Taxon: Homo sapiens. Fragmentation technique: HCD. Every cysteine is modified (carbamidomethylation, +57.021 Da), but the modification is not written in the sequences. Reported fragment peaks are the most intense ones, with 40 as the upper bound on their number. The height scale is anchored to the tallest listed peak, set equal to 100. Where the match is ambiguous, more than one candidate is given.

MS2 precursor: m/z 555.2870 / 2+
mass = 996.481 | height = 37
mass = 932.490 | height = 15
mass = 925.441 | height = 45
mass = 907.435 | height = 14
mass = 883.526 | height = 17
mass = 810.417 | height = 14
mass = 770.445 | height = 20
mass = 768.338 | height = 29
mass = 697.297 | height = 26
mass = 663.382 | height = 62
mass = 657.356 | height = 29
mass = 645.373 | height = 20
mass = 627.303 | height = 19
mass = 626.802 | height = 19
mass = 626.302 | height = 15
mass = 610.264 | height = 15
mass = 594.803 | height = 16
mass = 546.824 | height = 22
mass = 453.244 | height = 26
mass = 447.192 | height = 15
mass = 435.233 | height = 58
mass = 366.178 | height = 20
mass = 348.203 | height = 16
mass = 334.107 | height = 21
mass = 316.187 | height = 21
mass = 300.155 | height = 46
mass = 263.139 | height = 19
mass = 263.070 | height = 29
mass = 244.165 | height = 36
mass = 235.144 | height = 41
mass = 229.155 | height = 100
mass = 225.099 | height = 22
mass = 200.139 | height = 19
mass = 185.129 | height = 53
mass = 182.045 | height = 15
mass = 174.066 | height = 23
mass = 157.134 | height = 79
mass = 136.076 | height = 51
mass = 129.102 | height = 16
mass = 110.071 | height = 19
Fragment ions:
229.155	y2
316.187	y3
453.244	y4
663.382	y6
810.417	y7
925.441	y8
996.481	y9
185.129	b2
300.155	b3
447.192	b4
435.233	y4-H2O
645.373	y6-H2O
907.435	y8-H2O
932.490	y9-CH4SO
157.134	a2
225.099	internal HS
263.070	internal DM[+15.9949]
334.107	internal ADM[+15.9949]
348.203	internal PLH
110.071	immonium H
Match: IADM[+15.9949]PLHSPL
Reliability: 99%
Formula: C49H80N12O15S | Monoisotopic mass: 1108.5587 Da | Error: +0.7 ppm | Intensity explained: 60% | Protein's organism: Homo sapiens | Observed mass: 1108.559 Da